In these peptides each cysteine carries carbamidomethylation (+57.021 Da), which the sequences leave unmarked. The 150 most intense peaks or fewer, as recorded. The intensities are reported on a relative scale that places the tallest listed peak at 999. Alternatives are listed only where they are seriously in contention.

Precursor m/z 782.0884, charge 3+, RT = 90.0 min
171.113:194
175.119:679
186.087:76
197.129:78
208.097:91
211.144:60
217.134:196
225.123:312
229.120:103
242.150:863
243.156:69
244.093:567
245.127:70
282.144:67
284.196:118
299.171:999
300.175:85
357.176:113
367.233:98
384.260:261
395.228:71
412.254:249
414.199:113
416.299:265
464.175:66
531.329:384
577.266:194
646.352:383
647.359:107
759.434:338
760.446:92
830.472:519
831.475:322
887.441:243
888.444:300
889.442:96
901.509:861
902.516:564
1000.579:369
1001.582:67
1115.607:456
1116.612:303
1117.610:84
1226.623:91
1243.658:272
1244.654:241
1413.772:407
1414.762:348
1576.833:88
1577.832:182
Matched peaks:
175.119 → y1
416.299 → y3
531.329 → y4
646.352 → y5
759.434 → y6
830.472 → y7
901.509 → y8
1000.579 → y9
1115.607 → y10
1243.658 → y11
1413.772 → y13
1576.833 → y14
242.150 → b2
299.171 → b3
412.254 → b4
225.123 → b2-NH3
282.144 → b3-NH3
395.228 → b4-NH3
384.260 → a4
171.113 → internal GL
186.087 → internal QG
229.120 → internal ID
244.093 → internal DQ
284.196 → internal GLI
357.176 → internal IDQ
414.199 → internal GLQD
464.175 → internal DQYG
300.175 → b3 isotope
647.359 → y5 isotope
831.475 → y7 isotope
902.516 → y8 isotope
1001.582 → y9 isotope
1116.612 → y10 isotope
1117.610 → y10 2nd isotope
1244.654 → y11 isotope
Candidate: LQGLIDQYGLQDVAALDDLKR [99%]
Mods: none
Monoisotopic mass: 2343.2434 Da
Mass error: -0.0 ppm
Share of listed intensity explained: 83%
Stretches of unproven order: L1-Q2, I5-Q7, G9-L10, L19-K20

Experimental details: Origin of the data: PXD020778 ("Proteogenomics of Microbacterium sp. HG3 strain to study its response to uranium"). This one is from Microbacterium sp. Conditions of this sample: strain: HG3. Proteolytic enzyme: trypsin. Recorded on Q Exactive HF.